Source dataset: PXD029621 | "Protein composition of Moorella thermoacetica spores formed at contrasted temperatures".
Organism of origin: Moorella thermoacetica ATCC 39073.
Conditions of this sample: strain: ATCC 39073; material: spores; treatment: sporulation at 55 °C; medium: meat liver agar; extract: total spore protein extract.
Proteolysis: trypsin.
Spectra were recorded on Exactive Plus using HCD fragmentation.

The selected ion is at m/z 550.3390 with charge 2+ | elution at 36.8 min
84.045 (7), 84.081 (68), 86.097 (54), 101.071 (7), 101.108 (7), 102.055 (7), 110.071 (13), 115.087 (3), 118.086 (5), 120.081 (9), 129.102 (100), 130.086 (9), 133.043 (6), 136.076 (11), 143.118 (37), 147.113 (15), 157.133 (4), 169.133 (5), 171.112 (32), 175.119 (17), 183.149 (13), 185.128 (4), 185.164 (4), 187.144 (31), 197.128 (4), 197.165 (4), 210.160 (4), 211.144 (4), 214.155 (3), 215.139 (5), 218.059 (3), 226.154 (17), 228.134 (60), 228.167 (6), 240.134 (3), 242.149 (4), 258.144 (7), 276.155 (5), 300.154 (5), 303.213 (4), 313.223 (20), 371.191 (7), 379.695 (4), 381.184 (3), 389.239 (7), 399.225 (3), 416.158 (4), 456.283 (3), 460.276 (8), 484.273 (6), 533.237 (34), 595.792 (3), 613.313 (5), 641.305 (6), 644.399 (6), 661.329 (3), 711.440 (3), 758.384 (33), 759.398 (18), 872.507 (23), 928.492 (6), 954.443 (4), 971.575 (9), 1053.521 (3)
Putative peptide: KVIDAIALEK (high)
Chemical formula: C50H90N12O15; Calculated mass: 1098.6649 Da; Cleavages seen: 7 of 9; From protein: Bifunctional protein FolD (folD, Q2RIB4); Taxon: Moorella thermoacetica
Peaks accounted for: imm(E-H2O) at 84.045, imm(K-NH3) at 84.081, imm(L/I) at 86.097, a1 at 101.108, imm(E) at 102.055, y1-H2O at 129.102, y1-NH3 at 130.086, y1 at 147.113, b2-H2O at 210.160, b2-NH3 at 211.144, b2 at 228.167, y2-H2O at 258.144, y2 at 276.155, internal IDA at 300.154, internal DAIA at 371.191, y3 at 389.239, internal VIDA at 399.225, b4 at 456.283, y4 at 460.276, y6 at 644.399, b7 at 711.440, y8 at 872.507, y9 at 971.575
Probably co-isolated: VAGLPKPTGC[Carbamidomethyl]V (2+, m/z 549.80): y1 at 118.086, b2 at 171.112, b3 at 228.134, y5 at 533.237, y6 at 661.329, y7 at 758.384, y9 at 928.492